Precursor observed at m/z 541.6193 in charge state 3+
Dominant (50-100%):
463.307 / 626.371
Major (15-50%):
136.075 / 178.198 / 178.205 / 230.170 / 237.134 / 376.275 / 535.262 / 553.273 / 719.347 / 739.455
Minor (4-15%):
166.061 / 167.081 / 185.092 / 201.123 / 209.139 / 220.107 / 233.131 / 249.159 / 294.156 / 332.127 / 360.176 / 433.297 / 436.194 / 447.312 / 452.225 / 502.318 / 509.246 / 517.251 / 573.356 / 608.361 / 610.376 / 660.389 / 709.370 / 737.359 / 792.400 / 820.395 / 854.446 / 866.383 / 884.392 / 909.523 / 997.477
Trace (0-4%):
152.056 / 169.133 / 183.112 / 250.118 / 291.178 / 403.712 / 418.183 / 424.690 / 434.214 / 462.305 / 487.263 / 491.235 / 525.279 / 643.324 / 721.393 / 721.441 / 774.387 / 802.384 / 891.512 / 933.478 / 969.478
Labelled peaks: 376.275 (y1), 463.307 (y2), 626.371 (y3), 739.455 (y4), 487.263 (y6(2+)), 237.134 (b2), 294.156 (b3), 452.225 (b5), 553.273 (b6), 737.359 (b8), 884.392 (b9), 997.477 (b10), 608.361 (y3-H2O), 721.441 (y4-H2O), 909.523 (y6-CH4SO), 434.214 (b5-H2O), 535.262 (b6-H2O), 719.347 (b8-H2O), 360.176 (b8-H2O(2+)), 820.395 (b9-CH4SO), 866.383 (b9-H2O), 933.478 (b10-CH4SO), 209.139 (a2), 525.279 (a6), 969.478 (a10), 167.081 (internal PS-H2O), 185.092 (internal PS), 332.127 (internal PSM[Oxidation]), 136.075 (imm. Y), 230.170 (intact tag)
Top hit: VHGGTTPSM[Oxidation]IYSK[TMT6plex], probability 0.99
Modified residues: oxidation on M9 and a TMT 6/10/11-plex tag on K13
Chemical formula: C68[13C]4H116N17[15N]O22S
Calculated mass: 1621.8337 Da
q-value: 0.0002
Species: Mus musculus
Precursor neutral mass: 1621.836 Da
Stretches of unproven order: V1-H2, G4-T5

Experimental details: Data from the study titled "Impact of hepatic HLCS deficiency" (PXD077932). The sample is from Mus musculus. Recorded for this sample: run type: fraction series; material: liver; genotype: Hlcs floxed; time: 24 h fasted; tmt mix: eGFP-injected control and iCre-injected Hlcs liver knockout; fraction: 18. The sample was digested using trypsin. Recorded with HCD fragmentation (instrument: Orbitrap Fusion Lumos).